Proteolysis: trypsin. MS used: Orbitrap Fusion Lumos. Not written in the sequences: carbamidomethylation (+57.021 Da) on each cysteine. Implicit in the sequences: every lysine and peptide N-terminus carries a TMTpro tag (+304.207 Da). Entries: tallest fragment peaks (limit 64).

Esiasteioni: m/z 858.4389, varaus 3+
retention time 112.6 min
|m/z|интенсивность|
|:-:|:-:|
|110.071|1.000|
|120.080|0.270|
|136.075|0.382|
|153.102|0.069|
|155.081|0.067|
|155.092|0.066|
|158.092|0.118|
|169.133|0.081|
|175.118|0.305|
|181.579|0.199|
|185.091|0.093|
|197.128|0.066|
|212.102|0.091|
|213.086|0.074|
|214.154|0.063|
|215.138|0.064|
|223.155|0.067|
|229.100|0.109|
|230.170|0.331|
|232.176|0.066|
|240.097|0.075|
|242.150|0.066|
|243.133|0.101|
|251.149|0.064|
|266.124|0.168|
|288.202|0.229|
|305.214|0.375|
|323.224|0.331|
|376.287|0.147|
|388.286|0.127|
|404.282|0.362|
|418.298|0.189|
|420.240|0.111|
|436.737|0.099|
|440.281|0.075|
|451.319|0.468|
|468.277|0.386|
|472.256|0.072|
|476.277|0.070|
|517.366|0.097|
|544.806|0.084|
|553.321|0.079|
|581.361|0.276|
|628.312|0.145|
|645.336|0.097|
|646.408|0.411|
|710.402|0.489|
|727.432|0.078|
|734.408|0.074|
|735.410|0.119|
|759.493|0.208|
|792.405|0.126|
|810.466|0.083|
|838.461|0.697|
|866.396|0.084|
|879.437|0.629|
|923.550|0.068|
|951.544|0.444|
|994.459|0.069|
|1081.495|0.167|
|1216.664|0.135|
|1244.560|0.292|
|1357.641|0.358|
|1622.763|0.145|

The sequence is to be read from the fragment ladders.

Precursor record: m/z 858.4389 | charge 3+ | neutral mass 2572.295 Da.

y ladder from the C-terminus, baseline water + proton = 19.018:
y1 175.118: +156.100 = R
y2 288.202: +113.084 = L/I
y(n) 645.336: +357.134 = a stretch that the mass alone does not identify
y(n) 792.405: +147.069 = F
y(n) 879.437: +87.032 = S
y(n) 994.459: +115.022 = D
y(n) 1081.495: +87.036 = S
y(n) 1244.560: +163.065 = Y
y(n) 1357.641: +113.081 = L/I
y(n) 1622.763: +265.122 = possibly H + Q (order not shown)
Remaining mass between the last y ion and MH+: 950.54 = a stretch that the mass alone does not identify

b-ion series, N-terminus onward, starting at 1.007 (a proton):
b1 468.277: +467.270 = Y with the terminal +304.21
b2 581.361: +113.084 = L/I
b3 710.402: +129.041 = E
b4 838.461: +128.059 = Q
b5 951.544: +113.083 = L/I
b7 1216.664: +265.120 = possibly H + Q (order not shown)

That gives YLEQL<265.120>LYSDSF<357.134>LR; these steps do not settle the rest. L stands for leucine or isoleucine, which have the same mass.

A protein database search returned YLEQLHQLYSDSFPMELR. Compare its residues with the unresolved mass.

- HQ: calculated 265.117, observed 265.120
- PME: calculated 357.136, observed 357.134
Calculated mass 2572.296 Da; observed 2572.295 Da.

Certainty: 0.99
Peak assignments:
110.071,immonium H
120.080,immonium F
136.075,immonium Y
158.092,y1-NH3
175.118,y1
214.154,int QL-CO
215.138,int LE-CO
223.155,int LH-CO
229.100,int PM
242.150,int QL
243.133,int LE
251.149,int LH
266.124,int HQ
288.202,y2
305.214,cleaved tag
440.281,a1
468.277,b1
544.806,b6²⁺
581.361,b2
628.312,y5-NH3
645.336,y5
710.402,b3
792.405,y6
810.466,a4
838.461,b4
879.437,y7
923.550,a5
951.544,b5
994.459,y8
1081.495,y9
1216.664,b7
1244.560,y10
1357.641,y11
1622.763,y13